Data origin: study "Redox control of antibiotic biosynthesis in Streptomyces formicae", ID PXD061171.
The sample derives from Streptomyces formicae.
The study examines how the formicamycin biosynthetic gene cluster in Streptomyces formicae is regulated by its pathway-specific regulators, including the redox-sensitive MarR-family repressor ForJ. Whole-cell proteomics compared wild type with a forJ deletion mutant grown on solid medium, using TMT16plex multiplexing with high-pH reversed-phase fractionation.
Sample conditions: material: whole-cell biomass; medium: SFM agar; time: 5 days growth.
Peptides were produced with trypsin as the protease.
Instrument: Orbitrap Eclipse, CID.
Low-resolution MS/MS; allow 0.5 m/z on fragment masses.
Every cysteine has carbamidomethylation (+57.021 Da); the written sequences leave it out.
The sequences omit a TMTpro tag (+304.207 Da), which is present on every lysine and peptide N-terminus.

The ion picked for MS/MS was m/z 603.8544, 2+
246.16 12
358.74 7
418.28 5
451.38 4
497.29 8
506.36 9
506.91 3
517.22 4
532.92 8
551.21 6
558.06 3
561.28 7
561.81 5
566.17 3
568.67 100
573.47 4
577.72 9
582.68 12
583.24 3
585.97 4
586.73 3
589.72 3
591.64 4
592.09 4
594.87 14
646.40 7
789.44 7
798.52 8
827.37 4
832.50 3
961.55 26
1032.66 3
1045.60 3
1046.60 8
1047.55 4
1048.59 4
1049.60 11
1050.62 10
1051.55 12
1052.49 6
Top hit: LVESVEAR
Certainty: 99%
Modifications: only the fixed ones; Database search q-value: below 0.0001; Protein match: ATPase involved in DNA repair (KY5_1296, A0A291Q4B5); Location: 100-107
Marked peaks:
- y2, 246.16
- y5, 561.28
- y7, 789.44
- b1, 418.28
- b2, 517.22
- b3, 646.40
- b5, 832.50
- b6, 961.55
- b7, 1032.66
- prec-H2O++, 594.87